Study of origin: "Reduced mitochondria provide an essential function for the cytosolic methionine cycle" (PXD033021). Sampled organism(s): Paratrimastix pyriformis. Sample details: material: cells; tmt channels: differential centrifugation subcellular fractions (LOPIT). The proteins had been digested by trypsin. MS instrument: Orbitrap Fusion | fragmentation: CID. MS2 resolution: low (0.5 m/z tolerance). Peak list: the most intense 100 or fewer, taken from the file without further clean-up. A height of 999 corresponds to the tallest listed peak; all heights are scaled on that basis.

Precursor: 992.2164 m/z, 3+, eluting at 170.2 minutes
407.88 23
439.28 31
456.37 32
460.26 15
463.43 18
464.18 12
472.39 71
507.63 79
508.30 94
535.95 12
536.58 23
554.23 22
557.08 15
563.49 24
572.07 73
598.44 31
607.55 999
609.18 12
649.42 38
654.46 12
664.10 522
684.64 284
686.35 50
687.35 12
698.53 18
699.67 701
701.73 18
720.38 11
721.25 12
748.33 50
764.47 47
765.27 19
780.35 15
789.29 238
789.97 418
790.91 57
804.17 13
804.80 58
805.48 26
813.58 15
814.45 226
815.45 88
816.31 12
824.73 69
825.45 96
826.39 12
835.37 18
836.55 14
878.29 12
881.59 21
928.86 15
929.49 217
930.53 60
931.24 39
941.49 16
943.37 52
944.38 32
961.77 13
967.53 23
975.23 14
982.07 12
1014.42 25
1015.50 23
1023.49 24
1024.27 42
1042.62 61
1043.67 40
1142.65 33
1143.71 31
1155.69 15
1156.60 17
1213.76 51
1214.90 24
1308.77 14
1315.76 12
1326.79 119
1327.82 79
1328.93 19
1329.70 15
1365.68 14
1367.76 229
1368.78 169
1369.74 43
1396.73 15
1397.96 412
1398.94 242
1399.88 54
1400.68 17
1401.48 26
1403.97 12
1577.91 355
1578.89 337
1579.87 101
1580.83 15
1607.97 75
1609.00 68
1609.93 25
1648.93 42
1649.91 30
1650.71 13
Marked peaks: 607.55 b9^2, 699.67 b11^2, 664.10 b10^2, 1397.96 b11, 1577.91 y14, 1578.89 y14 13C, 684.64 y12^2, 1398.94 b11 13C, 789.29 y14^2, 1367.76 y12, 814.45 y7, 929.49 y8, 1368.78 y12 13C, 1326.79 b10, 815.45 y7 13C, 1327.82 b10 13C, 1607.97 b13, 1609.00 b13 13C, 1042.62 y9, 930.53 y8 13C, 1213.76 b9, 686.35 b4, 1648.93 y15, 1043.67 y9 13C, 1142.65 b8, 456.37 b2, 1649.91 y15 13C, 1214.90 b9 13C, 881.59 y16^2, 687.35 b4 13C
Top candidate: [TMT6plex]-LLTEQEAQALAPLPDLLDPQETIAR (very strong, 99%)
Mods: a TMT 6/10/11-plex tag on the N-terminus
Chemical formula: C129[13C]4H221N32[15N]O43
Calculated mass: 2973.6226 Da
Mass error: +1.6 ppm
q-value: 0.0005